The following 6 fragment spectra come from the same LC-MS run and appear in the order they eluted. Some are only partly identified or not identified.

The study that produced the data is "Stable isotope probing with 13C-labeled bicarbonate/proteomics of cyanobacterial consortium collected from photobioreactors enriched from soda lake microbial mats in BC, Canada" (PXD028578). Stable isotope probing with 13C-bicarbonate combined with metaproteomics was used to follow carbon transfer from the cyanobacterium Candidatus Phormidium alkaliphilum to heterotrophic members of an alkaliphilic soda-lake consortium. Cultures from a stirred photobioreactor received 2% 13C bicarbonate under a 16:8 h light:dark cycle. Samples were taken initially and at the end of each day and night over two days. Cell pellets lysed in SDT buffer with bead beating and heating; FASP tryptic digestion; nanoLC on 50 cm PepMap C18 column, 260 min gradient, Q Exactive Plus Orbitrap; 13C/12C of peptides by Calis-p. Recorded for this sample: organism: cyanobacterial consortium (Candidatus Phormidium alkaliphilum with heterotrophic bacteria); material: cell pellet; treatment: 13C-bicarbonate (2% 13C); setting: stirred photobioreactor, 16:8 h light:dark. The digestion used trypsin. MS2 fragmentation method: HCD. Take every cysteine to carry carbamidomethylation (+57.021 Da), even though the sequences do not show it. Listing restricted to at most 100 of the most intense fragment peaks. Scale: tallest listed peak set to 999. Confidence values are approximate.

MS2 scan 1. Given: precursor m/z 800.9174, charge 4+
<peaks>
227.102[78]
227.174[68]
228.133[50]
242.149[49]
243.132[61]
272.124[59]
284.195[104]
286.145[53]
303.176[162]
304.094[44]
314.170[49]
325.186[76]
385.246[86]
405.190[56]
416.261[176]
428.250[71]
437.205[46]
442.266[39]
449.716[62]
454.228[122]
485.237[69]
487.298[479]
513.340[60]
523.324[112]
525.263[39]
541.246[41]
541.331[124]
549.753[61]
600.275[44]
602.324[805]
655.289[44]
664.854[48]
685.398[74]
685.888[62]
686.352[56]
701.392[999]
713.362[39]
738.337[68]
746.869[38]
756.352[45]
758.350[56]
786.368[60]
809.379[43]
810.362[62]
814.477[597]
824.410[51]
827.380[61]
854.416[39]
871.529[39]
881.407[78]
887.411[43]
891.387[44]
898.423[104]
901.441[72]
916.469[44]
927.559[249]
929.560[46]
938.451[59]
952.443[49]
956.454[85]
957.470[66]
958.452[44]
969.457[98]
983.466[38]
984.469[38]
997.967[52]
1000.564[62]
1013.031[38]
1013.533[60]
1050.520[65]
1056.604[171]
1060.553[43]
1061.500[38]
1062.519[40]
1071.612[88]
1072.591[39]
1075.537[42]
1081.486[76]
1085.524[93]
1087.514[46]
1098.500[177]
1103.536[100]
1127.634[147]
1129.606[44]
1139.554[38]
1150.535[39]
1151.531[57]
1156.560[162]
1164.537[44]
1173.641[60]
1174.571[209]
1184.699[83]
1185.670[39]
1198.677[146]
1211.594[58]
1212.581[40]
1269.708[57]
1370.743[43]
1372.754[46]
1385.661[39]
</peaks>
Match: GLLTGVGDEGGFAPNLESNTAAAELLVDAIQR isolated at M+2 (0.95)
PTMs: none
Measured neutral mass: 3199.640 Da (M+2 peak)
Fragment annotation: LL internal at 227.174; NL internal at 228.133; IQ internal at 242.149; LE internal at 243.132; VGD internal at 272.124; b3 at 284.195; y2-NH3 at 286.145; y2 at 303.176; AEL internal at 314.170; PNL internal at 325.186; b4 at 385.246; y3 at 416.261; b5 at 442.266; PNLE internal at 454.228; y4 at 487.298; a6 at 513.340; b6-H2O at 523.324; b6 at 541.331; y5 at 602.324; y13^2+ at 685.888; y6 at 701.392; y7 at 814.477; b9-H2O at 824.410; y8 at 927.559; b11-H2O at 938.451; b11 at 956.454; y19^2+ at 1013.031; y19^2+ iso1 at 1013.533; y9 at 1056.604; a12 at 1075.537; b12-H2O at 1085.524; b12 at 1103.536; y10 at 1127.634; b13-H2O at 1156.560; b13 at 1174.571; y11 at 1198.677; y12 at 1269.708; y13 at 1370.743; b15 at 1385.661

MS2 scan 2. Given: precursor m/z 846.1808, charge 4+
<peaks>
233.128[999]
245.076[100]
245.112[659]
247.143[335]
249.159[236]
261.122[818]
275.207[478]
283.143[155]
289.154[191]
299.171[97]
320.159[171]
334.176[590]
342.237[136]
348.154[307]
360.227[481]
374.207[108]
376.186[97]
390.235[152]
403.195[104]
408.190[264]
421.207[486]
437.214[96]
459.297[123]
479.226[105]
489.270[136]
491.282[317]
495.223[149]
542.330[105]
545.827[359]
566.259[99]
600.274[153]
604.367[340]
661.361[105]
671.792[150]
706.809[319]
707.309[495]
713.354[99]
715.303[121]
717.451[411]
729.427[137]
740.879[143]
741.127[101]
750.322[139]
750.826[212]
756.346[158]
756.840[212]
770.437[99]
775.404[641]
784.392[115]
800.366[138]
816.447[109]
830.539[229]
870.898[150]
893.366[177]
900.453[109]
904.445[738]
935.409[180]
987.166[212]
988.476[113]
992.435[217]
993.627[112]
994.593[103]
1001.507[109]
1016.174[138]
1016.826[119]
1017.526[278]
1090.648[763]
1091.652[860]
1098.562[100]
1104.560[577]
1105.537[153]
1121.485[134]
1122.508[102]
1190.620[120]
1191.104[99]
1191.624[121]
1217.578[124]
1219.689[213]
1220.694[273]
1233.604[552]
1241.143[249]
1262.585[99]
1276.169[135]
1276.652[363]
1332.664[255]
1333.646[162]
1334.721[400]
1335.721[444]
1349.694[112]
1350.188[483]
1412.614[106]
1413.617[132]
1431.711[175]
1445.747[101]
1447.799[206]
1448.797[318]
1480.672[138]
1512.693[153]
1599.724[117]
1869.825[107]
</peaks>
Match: GYISPYFATDTERMEAVLDEPYILLTDKK isolated at M+3 (0.99)
PTMs: none
Measured neutral mass: 3380.694 Da (M+3 peak)
Fragment annotation: y2 at 275.207; FAT internal at 320.159; b3 at 334.176; SPY internal at 348.154; PYI internal at 374.207; y3 at 390.235; b4-H2O at 403.195; PYF internal at 408.190; b4 at 421.207; PYFA internal at 479.226; y4 at 491.282; SPYF internal at 495.223; y9^2+ at 545.827; y5 at 604.367; y6 at 717.451; y7 at 830.539; y9 at 1090.648; y9 iso1 at 1091.652; y10 at 1219.689; y10 iso1 at 1220.694; y11 at 1334.721; y11 iso1 at 1335.721; y23^2+ at 1349.694; y23^2+ iso1 at 1350.188; y12 at 1447.799; y12 iso1 at 1448.797

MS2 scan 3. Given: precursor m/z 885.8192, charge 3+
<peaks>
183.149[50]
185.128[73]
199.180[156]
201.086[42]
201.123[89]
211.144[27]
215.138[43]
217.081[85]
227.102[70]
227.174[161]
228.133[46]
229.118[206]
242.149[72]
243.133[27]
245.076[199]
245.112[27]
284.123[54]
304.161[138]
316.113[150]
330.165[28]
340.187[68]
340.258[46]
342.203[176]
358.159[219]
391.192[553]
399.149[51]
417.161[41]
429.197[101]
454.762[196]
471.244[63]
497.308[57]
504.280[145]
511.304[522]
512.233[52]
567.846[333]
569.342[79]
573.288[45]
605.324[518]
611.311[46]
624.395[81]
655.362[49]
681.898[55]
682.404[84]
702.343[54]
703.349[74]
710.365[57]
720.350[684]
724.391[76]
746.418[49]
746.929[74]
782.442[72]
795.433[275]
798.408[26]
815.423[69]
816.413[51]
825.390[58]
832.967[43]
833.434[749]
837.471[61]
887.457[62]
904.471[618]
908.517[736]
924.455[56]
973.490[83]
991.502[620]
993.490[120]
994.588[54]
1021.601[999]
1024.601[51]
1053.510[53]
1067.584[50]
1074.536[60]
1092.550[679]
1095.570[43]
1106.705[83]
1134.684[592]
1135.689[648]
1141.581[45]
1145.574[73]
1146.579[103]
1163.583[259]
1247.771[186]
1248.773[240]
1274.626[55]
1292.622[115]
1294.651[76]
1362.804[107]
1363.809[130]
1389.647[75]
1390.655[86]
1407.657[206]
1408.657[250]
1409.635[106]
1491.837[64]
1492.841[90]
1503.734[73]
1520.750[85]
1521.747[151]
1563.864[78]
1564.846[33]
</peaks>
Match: AIIRDPEILILDEATSALDTLSER isolated at M+1 (0.99)
PTMs: none
Measured neutral mass: 2654.436 Da (M+1 peak)
Fragment annotation: b2 at 185.128; II-CO internal at 199.180; EA internal at 201.086; LS internal at 201.123; TL internal at 215.138; DT internal at 217.081; PE internal at 227.102; II internal at 227.174; LD internal at 229.118; EI internal at 243.133; DE internal at 245.076; y2 at 304.161; DEA internal at 316.113; LDT internal at 330.165; PEI internal at 340.187; ILI internal at 340.258; ILD internal at 342.203; LDE internal at 358.159; y3 at 391.192; DEAT internal at 417.161; LDEA internal at 429.197; b8^2+ at 454.762; ILDE internal at 471.244; y4 at 504.280; b9^2+ at 511.304; b10^2+ at 567.846; b5 at 569.342; y11-H2O^2+ at 573.288; y5 at 605.324; b12^2+ at 681.898; b12^2+ iso1 at 682.404; y6-H2O at 702.343; y6-H2O iso1 at 703.349; y6 at 720.350; b13^2+ at 746.418; b7 at 795.433; y7-H2O at 815.423; y7-NH3 at 816.413; y7 at 833.434; y8 at 904.471; b8 at 908.517; y9-H2O at 973.490; y9 at 991.502; b9 at 1021.601; y10-H2O at 1074.536; y10 at 1092.550; b10 at 1134.684; b10 iso1 at 1135.689; y11-H2O at 1145.574; y11-H2O iso1 at 1146.579; y11 at 1163.583; b11 at 1247.771; b11 iso1 at 1248.773; y12-H2O at 1274.626; y12 at 1292.622; b12 at 1362.804; b12 iso1 at 1363.809; y13-H2O at 1389.647; y13-H2O iso1 at 1390.655; y13 at 1407.657; y13 iso1 at 1408.657; b13 at 1491.837; b13 iso1 at 1492.841; y14 at 1520.750; y14 iso1 at 1521.747

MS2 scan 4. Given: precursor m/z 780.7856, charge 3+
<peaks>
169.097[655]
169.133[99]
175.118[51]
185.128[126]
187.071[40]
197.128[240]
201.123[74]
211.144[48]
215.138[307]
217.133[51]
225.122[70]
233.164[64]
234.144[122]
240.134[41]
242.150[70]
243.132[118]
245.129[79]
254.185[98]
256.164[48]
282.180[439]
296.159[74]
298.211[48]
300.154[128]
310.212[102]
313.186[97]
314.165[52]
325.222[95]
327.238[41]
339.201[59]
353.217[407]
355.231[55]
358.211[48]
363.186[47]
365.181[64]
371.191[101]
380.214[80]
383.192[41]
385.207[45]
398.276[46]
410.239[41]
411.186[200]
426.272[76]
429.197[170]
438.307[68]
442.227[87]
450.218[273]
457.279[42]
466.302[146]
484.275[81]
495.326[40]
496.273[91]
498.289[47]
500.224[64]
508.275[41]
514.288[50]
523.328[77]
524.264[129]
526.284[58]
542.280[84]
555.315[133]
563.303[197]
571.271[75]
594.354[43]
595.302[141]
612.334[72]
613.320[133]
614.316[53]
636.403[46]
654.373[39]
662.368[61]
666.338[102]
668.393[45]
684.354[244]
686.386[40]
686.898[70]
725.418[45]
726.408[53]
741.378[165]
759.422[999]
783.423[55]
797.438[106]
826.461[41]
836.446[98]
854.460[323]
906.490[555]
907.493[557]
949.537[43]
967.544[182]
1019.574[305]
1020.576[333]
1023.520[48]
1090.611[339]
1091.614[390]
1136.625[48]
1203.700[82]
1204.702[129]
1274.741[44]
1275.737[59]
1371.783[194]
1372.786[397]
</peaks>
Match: EVAEIAALGIPAIALFPVISESK isolated at M+2 (0.99)
PTMs: none
Measured neutral mass: 2339.335 Da (M+2 peak)
Fragment annotation: PA internal at 169.097; PV-CO internal at 169.133; IA internal at 185.128; PV internal at 197.128; a2 at 201.123; IP internal at 211.144; EI-CO internal at 215.138; FP-CO internal at 217.133; EI-H2O internal at 225.122; y2 at 234.144; ALG internal at 242.150; EI internal at 243.132; FP internal at 245.129; IAA internal at 256.164; IPA internal at 282.180; IAL internal at 298.211; b3 at 300.154; PVI internal at 310.212; AALG internal at 313.186; GIPA internal at 339.201; PAIA internal at 353.217; ALGI internal at 355.231; LFP internal at 358.211; y3 at 363.186; y7^2+ at 380.214; AEIA internal at 385.207; b4-H2O at 411.186; b4 at 429.197; y4 at 450.218; LFPV internal at 457.279; PAIAL internal at 466.302; a5 at 514.288; b5-H2O at 524.264; PVISE internal at 526.284; b5 at 542.280; y5 at 563.303; b6-H2O at 595.302; b6 at 613.320; y6 at 662.368; b7-H2O at 666.338; b7 at 684.354; y7 at 759.422; b8 at 797.438; a9 at 826.461; b9-H2O at 836.446; b9 at 854.460; y8 at 906.490; y8 iso1 at 907.493; b10-H2O at 949.537; b10 at 967.544; y9 at 1019.574; y9 iso1 at 1020.576; y10 at 1090.611; y10 iso1 at 1091.614; y11 at 1203.700; y11 iso1 at 1204.702; y12 at 1274.741; y12 iso1 at 1275.737; y13 at 1371.783; y13 iso1 at 1372.786

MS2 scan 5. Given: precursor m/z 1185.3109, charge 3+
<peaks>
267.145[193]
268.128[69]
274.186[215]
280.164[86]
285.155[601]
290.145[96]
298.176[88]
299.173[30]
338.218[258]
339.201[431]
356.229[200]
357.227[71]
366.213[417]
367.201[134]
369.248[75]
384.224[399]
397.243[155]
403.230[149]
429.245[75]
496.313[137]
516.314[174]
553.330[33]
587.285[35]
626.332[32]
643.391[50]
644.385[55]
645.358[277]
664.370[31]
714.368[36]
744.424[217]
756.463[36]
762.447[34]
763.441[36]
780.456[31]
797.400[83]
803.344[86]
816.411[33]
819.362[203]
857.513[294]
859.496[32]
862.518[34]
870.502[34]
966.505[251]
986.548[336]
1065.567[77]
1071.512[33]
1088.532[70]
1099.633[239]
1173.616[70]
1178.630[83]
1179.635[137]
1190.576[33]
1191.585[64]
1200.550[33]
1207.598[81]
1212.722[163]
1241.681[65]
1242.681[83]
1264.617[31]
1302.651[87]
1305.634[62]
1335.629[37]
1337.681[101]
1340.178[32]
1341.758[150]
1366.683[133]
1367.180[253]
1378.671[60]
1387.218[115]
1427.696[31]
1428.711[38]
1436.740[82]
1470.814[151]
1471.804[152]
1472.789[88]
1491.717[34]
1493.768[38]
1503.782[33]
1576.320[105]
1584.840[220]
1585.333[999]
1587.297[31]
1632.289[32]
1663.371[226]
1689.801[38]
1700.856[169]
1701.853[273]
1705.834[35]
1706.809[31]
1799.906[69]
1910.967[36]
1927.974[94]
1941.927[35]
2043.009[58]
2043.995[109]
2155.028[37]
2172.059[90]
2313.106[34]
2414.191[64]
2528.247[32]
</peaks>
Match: QVGVPSLVVFLNKQ[Deamidated]DQVDDEELLELVELEVR isolated at M+1 (0.45); or QVGVPSLVVFLNKQDQ[Deamidated]VDDEELLELVELEVR isolated at M+1 (0.20); or QVGVPSLVVFLN[Deamidated]KQDQVDDEELLELVELEVR isolated at M+1 (0.20)
Measured neutral mass: 3552.911 Da (M+1 peak)
Fragment annotation under the best match: b3-H2O at 267.145; b3-NH3 at 268.128; y2 at 274.186; PSL-H2O internal at 280.164; b3 at 285.155; PSL internal at 298.176; a4 at 356.229; b4-H2O at 366.213; b4-NH3 at 367.201; b4 at 384.224; VPSL internal at 397.243; y3 at 403.230; PSLVV internal at 496.313; y4 at 516.314; y5 at 645.358; b7-NH3 at 664.370; y6 at 744.424; b8-H2O at 762.447; b8-NH3 at 763.441; b8 at 780.456; y7 at 857.513; y8 at 986.548; y9 at 1099.633; y20^2+ at 1207.598; y10 at 1212.722; y22^2+ at 1337.681; b24-NH3^2+ at 1340.178; y11 at 1341.758; y23^2+ at 1387.218; y24^2+ at 1436.740; y12 at 1470.814; y27-H2O^2+ at 1576.320; y27^2+ at 1585.333; y29^2+ at 1663.371; y14 at 1700.856; y14 iso1 at 1701.853; y15 at 1799.906; y16-NH3 at 1910.967; y16 at 1927.974; y17 at 2043.009; y17 iso1 at 2043.995; y18-NH3 at 2155.028; y18 at 2172.059; y20 at 2414.191

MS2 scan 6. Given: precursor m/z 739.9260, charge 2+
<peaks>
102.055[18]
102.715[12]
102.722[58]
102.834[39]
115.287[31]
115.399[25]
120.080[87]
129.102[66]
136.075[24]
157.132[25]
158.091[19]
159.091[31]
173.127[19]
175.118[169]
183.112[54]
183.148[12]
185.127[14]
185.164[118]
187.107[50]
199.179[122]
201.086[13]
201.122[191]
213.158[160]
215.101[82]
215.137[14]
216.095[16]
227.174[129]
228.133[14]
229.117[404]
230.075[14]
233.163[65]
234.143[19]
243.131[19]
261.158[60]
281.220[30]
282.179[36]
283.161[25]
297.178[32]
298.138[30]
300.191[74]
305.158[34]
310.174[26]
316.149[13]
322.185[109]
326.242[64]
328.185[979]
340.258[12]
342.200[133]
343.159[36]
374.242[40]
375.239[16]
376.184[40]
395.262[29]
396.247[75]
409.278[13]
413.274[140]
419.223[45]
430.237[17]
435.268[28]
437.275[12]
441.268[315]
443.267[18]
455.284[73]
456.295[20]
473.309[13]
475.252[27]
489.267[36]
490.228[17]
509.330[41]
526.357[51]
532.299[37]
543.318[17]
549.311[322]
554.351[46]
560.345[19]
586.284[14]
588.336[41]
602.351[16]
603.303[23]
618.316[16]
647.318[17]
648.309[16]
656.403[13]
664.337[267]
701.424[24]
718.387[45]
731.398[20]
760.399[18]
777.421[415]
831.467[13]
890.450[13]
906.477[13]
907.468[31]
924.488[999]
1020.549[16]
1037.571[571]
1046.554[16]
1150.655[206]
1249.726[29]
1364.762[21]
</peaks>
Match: LDVLLFIDNIFR isolated at M+1 (0.99)
PTMs: none
Measured neutral mass: 1477.837 Da (M+1 peak)
Fragment annotation: imm(F) at 120.080; y1-NH3 at 158.091; y1 at 175.118; VL-CO internal at 185.164; DV-CO internal at 187.107; LL-CO internal at 199.179; a2 at 201.122; VL internal at 213.158; DV internal at 215.101; LL internal at 227.174; NI internal at 228.133; b2 at 229.117; DN internal at 230.075; LF-CO internal at 233.163; LF internal at 261.158; a3 at 300.191; y2-NH3 at 305.158; b3-H2O at 310.174; y2 at 322.185; VLL internal at 326.242; b3 at 328.185; IDN internal at 343.159; LLF internal at 374.242; FID internal at 376.184; a4 at 413.274; y3 at 435.268; b4 at 441.268; VLLF internal at 473.309; LFID internal at 489.267; FIDN internal at 490.228; a5 at 526.357; y4 at 549.311; b5 at 554.351; y5 at 664.337; b6 at 701.424; y6-NH3 at 760.399; y6 at 777.421; y7-H2O at 906.477; y7-NH3 at 907.468; y7 at 924.488; y8-NH3 at 1020.549; y8 at 1037.571; y9 at 1150.655; y10 at 1249.726